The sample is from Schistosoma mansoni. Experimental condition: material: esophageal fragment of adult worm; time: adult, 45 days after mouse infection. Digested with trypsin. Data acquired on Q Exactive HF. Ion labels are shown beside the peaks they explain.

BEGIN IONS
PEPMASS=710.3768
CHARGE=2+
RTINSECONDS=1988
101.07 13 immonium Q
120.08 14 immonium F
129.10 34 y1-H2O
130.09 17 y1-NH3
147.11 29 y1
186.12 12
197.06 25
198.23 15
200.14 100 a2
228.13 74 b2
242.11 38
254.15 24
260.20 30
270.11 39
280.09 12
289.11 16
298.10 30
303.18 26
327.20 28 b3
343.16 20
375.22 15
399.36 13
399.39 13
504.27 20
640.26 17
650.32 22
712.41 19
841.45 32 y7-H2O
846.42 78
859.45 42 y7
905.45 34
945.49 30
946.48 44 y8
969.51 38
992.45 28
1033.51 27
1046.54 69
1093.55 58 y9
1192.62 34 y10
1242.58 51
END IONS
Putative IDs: {"NIVFSPTEEQKK": "90%"}
Molecular formula: C63H102N16O21
Calculated mass: 1418.7405 Da
Precursor error: -1.1 ppm
Protein match: Proliferation-associated protein 2G4, 38kDa (M24 family) (A0A3Q0KPU0)
Position in protein: 202-213
Residues the ladder does not order: N1-I2, P6-K11